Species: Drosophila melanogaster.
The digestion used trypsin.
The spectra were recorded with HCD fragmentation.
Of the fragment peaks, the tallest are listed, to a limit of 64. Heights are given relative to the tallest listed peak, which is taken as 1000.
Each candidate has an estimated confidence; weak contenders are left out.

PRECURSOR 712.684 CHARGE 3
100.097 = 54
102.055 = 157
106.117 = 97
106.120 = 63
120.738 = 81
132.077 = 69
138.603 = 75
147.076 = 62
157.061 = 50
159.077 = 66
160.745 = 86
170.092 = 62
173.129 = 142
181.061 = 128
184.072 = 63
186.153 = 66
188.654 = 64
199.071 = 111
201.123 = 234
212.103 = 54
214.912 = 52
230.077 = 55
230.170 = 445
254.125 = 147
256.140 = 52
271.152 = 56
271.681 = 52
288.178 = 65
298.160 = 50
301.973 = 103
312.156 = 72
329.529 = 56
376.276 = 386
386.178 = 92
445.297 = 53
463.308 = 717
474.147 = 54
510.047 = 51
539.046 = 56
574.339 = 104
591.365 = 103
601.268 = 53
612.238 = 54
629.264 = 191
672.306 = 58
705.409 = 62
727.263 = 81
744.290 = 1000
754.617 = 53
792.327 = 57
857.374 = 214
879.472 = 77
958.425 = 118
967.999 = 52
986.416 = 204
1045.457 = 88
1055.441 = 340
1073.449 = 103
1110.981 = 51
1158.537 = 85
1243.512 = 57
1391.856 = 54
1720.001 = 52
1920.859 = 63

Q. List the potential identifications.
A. NRDNEDLESIASSNQSK[+229.1629]
Confidence in the match: very strong, 99%

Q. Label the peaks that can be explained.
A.
102.055 → imm. E
159.077 → internal-AS
173.129 → internal-SI-CO
201.123 → internal-SI
230.077 → internal-DN
230.170 → tag ion
254.125 → b2-NH3
271.152 → b2
376.276 → y1
386.178 → b3
445.297 → y2-H2O
463.308 → y2
474.147 → internal-DNED
574.339 → y3-NH3
591.365 → y3
601.268 → a5
612.238 → b5-NH3
629.264 → b5
705.409 → y4
727.263 → b6-NH3
744.290 → b6
857.374 → b7
879.472 → y6
958.425 → a8
986.416 → b8
1045.457 → a9
1055.441 → b9-H2O
1073.449 → b9

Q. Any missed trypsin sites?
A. 1 missed, following R2.